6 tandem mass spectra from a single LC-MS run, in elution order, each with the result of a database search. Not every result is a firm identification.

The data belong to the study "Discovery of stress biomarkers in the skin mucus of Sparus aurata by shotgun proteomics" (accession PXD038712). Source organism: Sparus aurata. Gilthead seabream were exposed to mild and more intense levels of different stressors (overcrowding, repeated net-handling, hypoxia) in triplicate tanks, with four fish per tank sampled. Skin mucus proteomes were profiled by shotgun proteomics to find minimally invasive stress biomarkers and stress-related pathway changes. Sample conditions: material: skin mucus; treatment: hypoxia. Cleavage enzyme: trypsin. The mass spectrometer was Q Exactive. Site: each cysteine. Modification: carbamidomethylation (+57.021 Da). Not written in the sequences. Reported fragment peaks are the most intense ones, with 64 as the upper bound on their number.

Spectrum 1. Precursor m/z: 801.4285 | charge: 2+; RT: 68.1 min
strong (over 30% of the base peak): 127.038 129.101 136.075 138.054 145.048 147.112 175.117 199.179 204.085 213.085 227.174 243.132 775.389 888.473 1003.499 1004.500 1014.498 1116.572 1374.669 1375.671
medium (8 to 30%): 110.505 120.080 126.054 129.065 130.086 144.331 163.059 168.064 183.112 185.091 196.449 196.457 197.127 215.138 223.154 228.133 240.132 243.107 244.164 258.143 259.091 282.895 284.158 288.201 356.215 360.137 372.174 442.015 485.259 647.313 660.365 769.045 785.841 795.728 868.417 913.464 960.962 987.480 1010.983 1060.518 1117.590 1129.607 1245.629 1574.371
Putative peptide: ILEELDLDEQQKK as its M+1 isotope, 99%
Modifications: none
Ions assigned: 147.112 -> y1; 660.365 -> y5; 775.389 -> y6; 888.473 -> y7; 1003.499 -> y8; 1116.572 -> y9; 1245.629 -> y10; 1374.669 -> y11; 227.174 -> b2; 356.215 -> b3; 485.259 -> b4; 129.101 -> y1-H2O; 130.086 -> y1-NH3; 199.179 -> a2; 372.174 -> internal LEE; 1004.500 -> y8 M+1; 1375.671 -> y11 M+1

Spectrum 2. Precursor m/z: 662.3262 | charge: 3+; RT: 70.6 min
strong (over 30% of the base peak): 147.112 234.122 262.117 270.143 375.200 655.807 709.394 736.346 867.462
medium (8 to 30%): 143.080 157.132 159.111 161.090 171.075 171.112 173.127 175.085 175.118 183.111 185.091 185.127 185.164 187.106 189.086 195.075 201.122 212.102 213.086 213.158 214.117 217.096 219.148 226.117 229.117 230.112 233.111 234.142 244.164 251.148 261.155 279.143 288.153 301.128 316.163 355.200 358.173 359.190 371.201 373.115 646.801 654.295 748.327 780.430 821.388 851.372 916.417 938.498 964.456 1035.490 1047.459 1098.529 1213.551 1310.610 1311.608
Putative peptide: NFLVSNPN[+0.9840]CASAPQLHSK, 99%
Modifications: deamidation on N8; Precursor error: +4.8 ppm
Ions assigned: 147.112 -> y1; 234.142 -> y2; 371.201 -> y3; 709.394 -> y6; 355.200 -> y6(2+); 780.430 -> y7; 867.462 -> y8; 938.498 -> y9; 1098.529 -> y10; 1213.551 -> y11; 1310.610 -> y12; 655.807 -> y12(2+); 262.117 -> b2; 375.200 -> b3; 646.801 -> y12-H2O(2+); 358.173 -> b3-NH3; 234.122 -> a2; 159.111 -> internal VS-CO; 185.091 -> internal PN[+0.9840]-CO; 185.164 -> internal LV-CO; 187.106 -> internal VS; 212.102 -> internal NP; 213.086 -> internal PN[+0.9840]; 213.158 -> internal LV; 226.117 -> internal PQ; 230.112 -> internal ASA; 251.148 -> internal LH; 373.115 -> internal PN[+0.9840]C; 1311.608 -> y12 M+1

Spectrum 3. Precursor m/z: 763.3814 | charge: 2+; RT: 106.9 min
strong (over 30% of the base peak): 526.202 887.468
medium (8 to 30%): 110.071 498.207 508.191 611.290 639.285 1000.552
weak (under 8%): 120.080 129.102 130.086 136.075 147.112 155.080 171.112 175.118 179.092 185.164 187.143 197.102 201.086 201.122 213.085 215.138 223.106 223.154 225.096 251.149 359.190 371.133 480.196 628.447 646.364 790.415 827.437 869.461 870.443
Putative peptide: FN[-17.0265]GSHIPGSPFQVR, 35%
Ions assigned: 175.118 -> y1; 646.364 -> y5; 790.415 -> y7; 887.468 -> y8; 1000.552 -> y9; 526.202 -> b5; 639.285 -> b6; 869.461 -> y8-H2O; 870.443 -> y8-NH3; 371.133 -> b4-H2O; 508.191 -> b5-H2O; 498.207 -> a5; 611.290 -> a6; 155.080 -> internal PG; 197.102 -> internal SH-CO; 223.154 -> internal HI-CO; 225.096 -> internal SH; 251.149 -> internal HI; 110.071 -> immonium H; 120.080 -> immonium F

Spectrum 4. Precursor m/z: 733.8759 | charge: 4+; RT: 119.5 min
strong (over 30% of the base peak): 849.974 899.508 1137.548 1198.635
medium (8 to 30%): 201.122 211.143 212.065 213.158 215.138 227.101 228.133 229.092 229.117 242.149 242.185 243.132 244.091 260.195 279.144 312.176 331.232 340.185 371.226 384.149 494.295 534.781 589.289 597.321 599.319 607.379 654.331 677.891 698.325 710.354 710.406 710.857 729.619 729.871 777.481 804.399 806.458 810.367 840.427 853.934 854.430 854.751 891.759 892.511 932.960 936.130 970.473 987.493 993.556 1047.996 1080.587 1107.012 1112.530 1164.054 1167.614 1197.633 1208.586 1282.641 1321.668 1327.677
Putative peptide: KIEPELKDDSAVTSHDSSTN[+0.9840]GLISFLK, 99%
Modifications: deamidation on N20; Precursor error: +1.1 ppm
Ions assigned: 260.195 -> y2; 494.295 -> y4; 607.379 -> y5; 777.481 -> y7; 892.511 -> y8; 993.556 -> y9; 1080.587 -> y10; 1167.614 -> y11; 1282.641 -> y12; 710.354 -> y13(2+); 804.399 -> y15(2+); 853.934 -> y16(2+); 932.960 -> y18(2+); 1047.996 -> y20(2+); 854.751 -> y24(3+); 242.185 -> b2; 371.226 -> b3; 597.321 -> b5; 710.406 -> b6; 534.781 -> b9(2+); 589.289 -> b16(3+); 970.473 -> b18(2+); 1107.012 -> b21(2+); 891.759 -> b25(3+); 729.619 -> parent-NH3(4+); 340.185 -> internal IEP; 710.857 -> y13(2+) M+1; 729.871 -> parent-NH3(4+) M+1; 854.430 -> y16(2+) M+1

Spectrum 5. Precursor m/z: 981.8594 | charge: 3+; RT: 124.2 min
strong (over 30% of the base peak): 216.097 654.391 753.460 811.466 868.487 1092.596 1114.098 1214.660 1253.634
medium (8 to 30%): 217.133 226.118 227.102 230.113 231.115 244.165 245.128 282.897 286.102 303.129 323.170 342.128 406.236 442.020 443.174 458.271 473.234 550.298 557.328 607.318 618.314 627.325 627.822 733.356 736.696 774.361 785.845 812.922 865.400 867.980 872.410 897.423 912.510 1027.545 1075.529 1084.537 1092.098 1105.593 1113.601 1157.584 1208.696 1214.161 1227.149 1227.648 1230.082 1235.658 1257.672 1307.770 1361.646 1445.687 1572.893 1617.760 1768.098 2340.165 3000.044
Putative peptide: AVSQSPFPSSPQ[+0.9840]RGHAVNLLDVPVPVSR as its M+1 isotope, 85%
Modifications: deamidation on Q12
Ions assigned: 458.271 -> y4; 654.391 -> y6; 753.460 -> y7; 868.487 -> y8; 1208.696 -> y11; 1307.770 -> y12; 1572.893 -> y15; 1113.601 -> y21(2+); 1235.658 -> y23(2+); 473.234 -> b5; 1227.149 -> y23-NH3(2+); 774.361 -> b15-NH3(2+); 1617.760 -> b16-H2O; 303.129 -> internal SQS; 1114.098 -> y21(2+) M+1; 1227.648 -> y23-NH3(2+) M+1

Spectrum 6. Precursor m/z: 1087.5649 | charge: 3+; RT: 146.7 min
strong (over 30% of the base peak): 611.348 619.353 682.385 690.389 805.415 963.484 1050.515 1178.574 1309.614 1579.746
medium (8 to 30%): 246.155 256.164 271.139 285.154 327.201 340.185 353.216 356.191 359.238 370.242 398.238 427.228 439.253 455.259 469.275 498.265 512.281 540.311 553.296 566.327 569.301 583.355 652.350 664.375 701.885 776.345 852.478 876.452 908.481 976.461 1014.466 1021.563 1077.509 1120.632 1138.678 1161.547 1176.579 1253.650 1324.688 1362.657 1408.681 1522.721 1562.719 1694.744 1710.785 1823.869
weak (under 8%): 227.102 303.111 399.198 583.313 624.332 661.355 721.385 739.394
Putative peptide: AALAAGGVAPELVNSVIM[+15.9949]GNVMQSSADAPYIAR as its M+1 isotope, 90%
Modifications: oxidation on M18
Ions assigned: 246.155 -> y2; 359.238 -> y3; 619.353 -> y5; 690.389 -> y6; 805.415 -> y7; 876.452 -> y8; 963.484 -> y9; 1050.515 -> y10; 1178.574 -> y11; 1309.614 -> y12; 1408.681 -> y13; 1522.721 -> y14; 1579.746 -> y15; 1176.579 -> y22(2+); 256.164 -> b3; 327.201 -> b4; 398.238 -> b5; 455.259 -> b6; 512.281 -> b7; 611.348 -> b8; 682.385 -> b9; 908.481 -> b11; 1021.563 -> b12; 1120.632 -> b13; 1161.547 -> y11-NH3; 1562.719 -> y15-NH3; 664.375 -> b9-H2O; 370.242 -> a5; 583.355 -> a8; 227.102 -> internal PE; 271.139 -> internal GNV; 285.154 -> internal AGGV; 340.185 -> internal PEL; 439.253 -> internal PELV; 553.296 -> internal PELVN